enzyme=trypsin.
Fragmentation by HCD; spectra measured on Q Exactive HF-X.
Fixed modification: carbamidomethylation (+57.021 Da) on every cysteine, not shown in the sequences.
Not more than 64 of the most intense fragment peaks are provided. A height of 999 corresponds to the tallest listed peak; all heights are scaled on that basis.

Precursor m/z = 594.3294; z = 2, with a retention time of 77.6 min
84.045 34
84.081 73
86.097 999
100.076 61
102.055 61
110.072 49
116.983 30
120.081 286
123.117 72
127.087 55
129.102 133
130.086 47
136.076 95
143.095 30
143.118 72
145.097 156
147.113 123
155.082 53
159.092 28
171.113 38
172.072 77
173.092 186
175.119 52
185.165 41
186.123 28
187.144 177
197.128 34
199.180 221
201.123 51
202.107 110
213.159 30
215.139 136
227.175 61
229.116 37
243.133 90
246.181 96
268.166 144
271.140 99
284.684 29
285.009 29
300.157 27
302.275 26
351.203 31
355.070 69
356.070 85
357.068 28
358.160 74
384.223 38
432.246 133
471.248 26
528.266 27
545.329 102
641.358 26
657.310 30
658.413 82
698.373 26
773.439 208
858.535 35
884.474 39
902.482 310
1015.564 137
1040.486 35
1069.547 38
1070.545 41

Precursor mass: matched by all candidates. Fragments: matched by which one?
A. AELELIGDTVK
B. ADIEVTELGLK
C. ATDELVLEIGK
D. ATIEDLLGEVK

D. The number of matched b and y ions is 2 for A, 3 for B, 4 for C and 9 for D.

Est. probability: 0.99
Fragment annotation:
86.097 → imm L/I
902.482 → y8
199.180 → internal LL-CO
773.439 → y7
173.092 → b2
187.144 → internal TI-CO
145.097 → a2
268.166 → b3-H2O
1015.564 → y9
215.139 → internal TI
129.102 → y1-H2O
432.246 → y4
147.113 → y1
545.329 → y5
246.181 → y2
243.133 → internal IE
658.413 → y6
358.160 → internal IED
84.081 → imm K-NH3
143.118 → internal LG-CO
227.175 → internal LL
102.055 → imm E
155.082 → b2-H2O
201.123 → internal DL-CO
130.086 → y1-NH3
884.474 → y8-H2O
171.113 → internal LG
229.116 → internal DL
197.128 → internal TI-H2O
84.045 → imm E-H2O
300.157 → internal LGE
471.248 → internal IEDL